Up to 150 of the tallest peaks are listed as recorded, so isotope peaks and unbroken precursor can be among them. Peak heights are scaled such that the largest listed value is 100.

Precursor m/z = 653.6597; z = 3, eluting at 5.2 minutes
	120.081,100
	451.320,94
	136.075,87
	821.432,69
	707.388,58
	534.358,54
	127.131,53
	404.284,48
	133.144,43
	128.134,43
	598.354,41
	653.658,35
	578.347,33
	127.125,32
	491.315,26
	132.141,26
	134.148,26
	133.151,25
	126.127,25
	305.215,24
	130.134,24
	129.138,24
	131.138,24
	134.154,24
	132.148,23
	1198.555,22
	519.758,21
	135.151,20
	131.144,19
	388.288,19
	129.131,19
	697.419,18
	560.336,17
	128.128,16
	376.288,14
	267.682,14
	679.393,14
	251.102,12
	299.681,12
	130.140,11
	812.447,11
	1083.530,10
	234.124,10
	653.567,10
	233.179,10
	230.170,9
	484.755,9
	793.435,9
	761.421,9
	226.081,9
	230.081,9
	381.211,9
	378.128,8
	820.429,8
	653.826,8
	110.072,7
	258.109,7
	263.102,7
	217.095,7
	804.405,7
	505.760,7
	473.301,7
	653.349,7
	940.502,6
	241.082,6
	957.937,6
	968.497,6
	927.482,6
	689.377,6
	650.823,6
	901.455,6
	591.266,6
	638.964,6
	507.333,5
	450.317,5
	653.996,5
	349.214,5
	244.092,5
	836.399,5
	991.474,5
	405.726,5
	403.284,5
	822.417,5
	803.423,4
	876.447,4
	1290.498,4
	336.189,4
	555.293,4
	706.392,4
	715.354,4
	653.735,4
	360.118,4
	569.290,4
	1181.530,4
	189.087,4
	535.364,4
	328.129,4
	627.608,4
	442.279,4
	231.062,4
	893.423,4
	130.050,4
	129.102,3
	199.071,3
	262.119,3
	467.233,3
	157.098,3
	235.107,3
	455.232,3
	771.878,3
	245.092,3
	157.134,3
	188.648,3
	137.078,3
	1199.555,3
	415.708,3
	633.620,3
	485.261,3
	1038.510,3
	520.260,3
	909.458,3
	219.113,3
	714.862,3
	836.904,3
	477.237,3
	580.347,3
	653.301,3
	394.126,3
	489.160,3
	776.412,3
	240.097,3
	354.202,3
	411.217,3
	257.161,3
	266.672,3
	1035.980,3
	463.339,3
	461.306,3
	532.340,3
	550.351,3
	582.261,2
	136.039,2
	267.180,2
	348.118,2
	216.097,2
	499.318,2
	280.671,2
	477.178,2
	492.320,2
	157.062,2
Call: [+304.2071]-VSSENFDDYM[+15.9949]K[+304.2071]
Reliability: 99%
Chemical formula: C73[13C]14H133N15[15N]4O29S
Error: -0.8 ppm
Share of listed intensity explained: 79%
Neutral mass: 1957.957 Da
Peaks accounted for:
120.081 F immonium
451.320 y1
136.075 Y immonium
821.432 b5
707.388 b4
534.358 y2-CH4SO
127.131 tag reporter
404.284 b1
133.144 tag reporter
128.134 tag reporter
598.354 y2
653.658 prec^3+
578.347 b3
127.125 tag reporter
491.315 b2
132.141 tag reporter
134.148 tag reporter
133.151 tag reporter
126.127 tag reporter
305.215 whole tag
130.134 tag reporter
129.138 tag reporter
131.138 tag reporter
134.154 tag reporter
132.148 tag reporter
1198.555 b8
135.151 tag reporter
131.144 tag reporter
129.131 tag reporter
697.419 y3-CH4SO
560.336 b3-H2O
128.128 tag reporter
376.288 a1
267.682 y2-CH4SO^2+
679.393 a4
299.681 y2^2+
130.140 tag reporter
812.447 y4-CH4SO
1083.530 b7
234.124 int NF-CO
793.435 a5
761.421 y3
226.081 int EN-H2O
381.211 y3^2+
378.128 int FDD
263.102 int FD
804.405 b5-NH3
473.301 b2-H2O
940.502 a6
968.497 b6
689.377 b4-H2O
653.996 prec^3+ 13C
349.214 y3-CH4SO^2+
244.092 int EN
991.474 y5
803.423 b5-H2O
876.447 y4
1181.530 b8-NH3
535.364 y2-CH4SO 13C
231.062 int DD
262.119 int NF
235.107 int FD-CO
137.078 Y immonium 13C
1199.555 b8 13C
580.347 y2-H2O
394.126 int DDY
550.351 a3
216.097 int EN-CO
492.320 b2 13C

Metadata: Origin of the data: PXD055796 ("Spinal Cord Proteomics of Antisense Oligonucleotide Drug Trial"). Organism: Homo sapiens. Sample details: run type: fraction series; material: spinal cord tissue; extract: high-pH reversed-phase peptide fraction; fraction: 60. Digest: trypsin. Fragment spectra were generated by HCD and measured on Orbitrap Astral.